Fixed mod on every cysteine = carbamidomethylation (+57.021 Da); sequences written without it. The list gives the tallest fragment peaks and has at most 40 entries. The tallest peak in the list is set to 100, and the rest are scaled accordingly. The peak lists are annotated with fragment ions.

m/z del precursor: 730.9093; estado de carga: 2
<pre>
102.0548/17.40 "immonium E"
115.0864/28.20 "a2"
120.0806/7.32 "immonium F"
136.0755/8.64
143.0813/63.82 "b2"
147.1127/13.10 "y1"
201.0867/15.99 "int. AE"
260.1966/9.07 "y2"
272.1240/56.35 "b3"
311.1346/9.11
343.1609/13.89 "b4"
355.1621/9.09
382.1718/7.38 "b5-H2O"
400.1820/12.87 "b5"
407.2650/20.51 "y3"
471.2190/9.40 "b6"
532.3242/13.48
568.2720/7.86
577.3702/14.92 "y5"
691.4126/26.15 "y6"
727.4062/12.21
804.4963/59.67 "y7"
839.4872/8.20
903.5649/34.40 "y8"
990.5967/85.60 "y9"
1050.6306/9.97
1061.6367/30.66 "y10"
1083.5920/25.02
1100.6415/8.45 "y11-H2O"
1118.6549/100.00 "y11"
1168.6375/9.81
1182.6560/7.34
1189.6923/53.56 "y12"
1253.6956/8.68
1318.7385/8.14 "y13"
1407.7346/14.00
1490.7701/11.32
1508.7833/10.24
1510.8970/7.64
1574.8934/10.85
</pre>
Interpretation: AAEAGASVLNGLFLK
Est. probability: 0.99
Theoretical neutral mass: 1459.8035 Da
Bond coverage: 12 of 14
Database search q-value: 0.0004
Neutral mass: 1459.804 Da

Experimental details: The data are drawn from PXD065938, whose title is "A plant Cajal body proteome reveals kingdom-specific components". In terms of species, the sample is from Nicotiana benthamiana. Conditions of this sample: material: leaf nuclear fractions and isolated Cajal bodies; extract: fluorescence-activated sorted nuclei and particles, crosslink reversed; method: label-free, Orbitrap Exploris 480, top20 HCD; pooled peak list. Protease used: trypsin. Peaks come from MaxQuant's processed lists, in which most multiply charged fragments are given as 1+.